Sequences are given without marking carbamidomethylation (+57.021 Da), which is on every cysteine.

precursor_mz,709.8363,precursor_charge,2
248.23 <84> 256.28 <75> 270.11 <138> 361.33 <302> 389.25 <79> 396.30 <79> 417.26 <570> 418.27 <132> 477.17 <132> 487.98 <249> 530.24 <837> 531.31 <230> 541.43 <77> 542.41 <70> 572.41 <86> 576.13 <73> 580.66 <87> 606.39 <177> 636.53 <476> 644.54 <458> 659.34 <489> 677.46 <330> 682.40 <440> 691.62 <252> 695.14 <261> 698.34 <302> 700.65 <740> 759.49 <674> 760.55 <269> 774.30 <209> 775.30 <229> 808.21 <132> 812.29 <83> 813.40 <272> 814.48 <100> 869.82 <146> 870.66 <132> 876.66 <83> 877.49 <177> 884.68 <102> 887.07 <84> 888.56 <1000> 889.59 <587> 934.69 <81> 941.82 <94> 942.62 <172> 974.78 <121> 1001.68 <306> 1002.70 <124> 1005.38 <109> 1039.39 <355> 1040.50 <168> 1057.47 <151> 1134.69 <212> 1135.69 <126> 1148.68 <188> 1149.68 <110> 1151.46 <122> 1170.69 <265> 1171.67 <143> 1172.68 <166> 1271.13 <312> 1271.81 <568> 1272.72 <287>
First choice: [Carbamyl]-IVSAQSLAEDDVE
Probability correct: 85%
Could also be: anything else, 15%
Formula: C58H95N15O26; Calculated mass: 1417.6573 Da; Backbone bonds with an ion: 9 of 12; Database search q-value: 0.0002; Precursor neutral mass: 1417.658 Da
Explained peaks: 256.28 (b2) | 396.30 (b4-H2O) | 477.17 (y4) | 606.39 (y5) | 677.46 (y6) | 700.65 (prec-H2O^2+) | 813.40 (b8) | 814.48 (b8 iso1) | 877.49 (y8) | 942.62 (b9) | 1005.38 (y9) | 1057.47 (b10) | 1172.68 (b11) | 1271.81 (b12) | 1272.72 (b12 iso1)

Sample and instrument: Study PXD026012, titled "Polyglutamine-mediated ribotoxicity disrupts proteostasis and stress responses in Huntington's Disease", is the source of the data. The study covers Homo sapiens and Mus musculus. Conditions of this sample: method: CID, ion trap MS/MS peak list (MaxQuant). Protein digestion was performed with trypsin. Fragment masses are of low resolution, good to about 0.5 m/z.